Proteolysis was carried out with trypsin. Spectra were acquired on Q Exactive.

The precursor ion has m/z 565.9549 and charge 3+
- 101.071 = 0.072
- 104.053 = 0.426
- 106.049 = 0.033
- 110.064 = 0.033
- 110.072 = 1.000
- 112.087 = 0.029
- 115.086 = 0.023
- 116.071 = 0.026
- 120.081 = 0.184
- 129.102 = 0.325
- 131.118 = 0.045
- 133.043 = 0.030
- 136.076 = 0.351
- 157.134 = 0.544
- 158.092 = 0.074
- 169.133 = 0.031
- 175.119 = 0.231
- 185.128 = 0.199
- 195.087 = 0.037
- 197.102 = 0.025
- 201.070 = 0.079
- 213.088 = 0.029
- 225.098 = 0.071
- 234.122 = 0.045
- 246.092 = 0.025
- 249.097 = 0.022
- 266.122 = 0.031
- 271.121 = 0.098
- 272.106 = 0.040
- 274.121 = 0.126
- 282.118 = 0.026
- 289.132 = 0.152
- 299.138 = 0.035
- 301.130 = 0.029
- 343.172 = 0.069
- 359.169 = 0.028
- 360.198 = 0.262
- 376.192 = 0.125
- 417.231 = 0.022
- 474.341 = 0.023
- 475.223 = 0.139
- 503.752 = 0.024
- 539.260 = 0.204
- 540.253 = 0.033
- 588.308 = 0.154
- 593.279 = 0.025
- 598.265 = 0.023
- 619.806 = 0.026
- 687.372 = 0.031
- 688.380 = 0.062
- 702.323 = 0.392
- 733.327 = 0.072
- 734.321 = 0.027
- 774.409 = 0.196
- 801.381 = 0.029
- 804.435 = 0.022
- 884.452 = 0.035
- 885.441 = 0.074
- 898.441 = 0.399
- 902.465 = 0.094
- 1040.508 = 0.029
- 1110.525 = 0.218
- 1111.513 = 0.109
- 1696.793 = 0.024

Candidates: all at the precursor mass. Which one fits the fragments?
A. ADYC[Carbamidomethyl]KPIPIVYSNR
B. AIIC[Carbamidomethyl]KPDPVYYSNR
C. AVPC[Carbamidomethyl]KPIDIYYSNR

B, i.e. AIIC[Carbamidomethyl]KPDPVYYSNR. A count of matched b and y ions gives 3 for A, 9 for B and 4 for C.

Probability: 99%
Peak assignments:
- 175.119: y1
- 376.192: y3
- 539.260: y4
- 702.323: y5
- 801.381: y6
- 898.441: y7
- 1110.525: y9
- 619.806: y10 2+
- 185.128: b2
- 158.092: y1-NH3
- 359.169: y3-NH3
- 157.134: a2
- 112.087: Imm-R-NH3
- 133.043: Imm-C(cam)
- 136.076: Imm-Y